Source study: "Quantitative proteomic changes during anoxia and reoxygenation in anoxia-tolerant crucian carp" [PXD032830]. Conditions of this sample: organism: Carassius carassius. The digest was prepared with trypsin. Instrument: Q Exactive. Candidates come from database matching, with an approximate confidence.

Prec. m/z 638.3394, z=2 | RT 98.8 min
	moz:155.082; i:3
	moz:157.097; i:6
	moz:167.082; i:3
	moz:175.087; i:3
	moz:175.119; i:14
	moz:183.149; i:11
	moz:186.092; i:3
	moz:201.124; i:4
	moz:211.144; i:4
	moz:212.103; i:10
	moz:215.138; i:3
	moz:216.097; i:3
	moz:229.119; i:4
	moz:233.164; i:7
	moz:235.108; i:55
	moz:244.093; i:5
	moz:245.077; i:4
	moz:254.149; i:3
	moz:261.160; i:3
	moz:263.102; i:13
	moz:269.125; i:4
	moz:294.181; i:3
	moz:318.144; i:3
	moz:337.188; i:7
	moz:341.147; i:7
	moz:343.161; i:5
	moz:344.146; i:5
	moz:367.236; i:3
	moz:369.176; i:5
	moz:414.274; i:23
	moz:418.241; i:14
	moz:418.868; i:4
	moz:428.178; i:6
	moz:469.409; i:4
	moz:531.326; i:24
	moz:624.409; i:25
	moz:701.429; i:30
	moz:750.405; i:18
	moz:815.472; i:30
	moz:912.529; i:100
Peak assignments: 175.12: y1 +R, 418.24: y4 +GSV, 531.33: y5 +L, 701.43: y7 +GL, 815.47: y8 +N, 912.53: y9 +P, 263.10: b2 +DF, 235.11: a2, 212.10: internal PN, 269.13: internal PNG
Best candidate: DFTPNGLLGSVR (50%); DFTPNGLIGSVR (50%)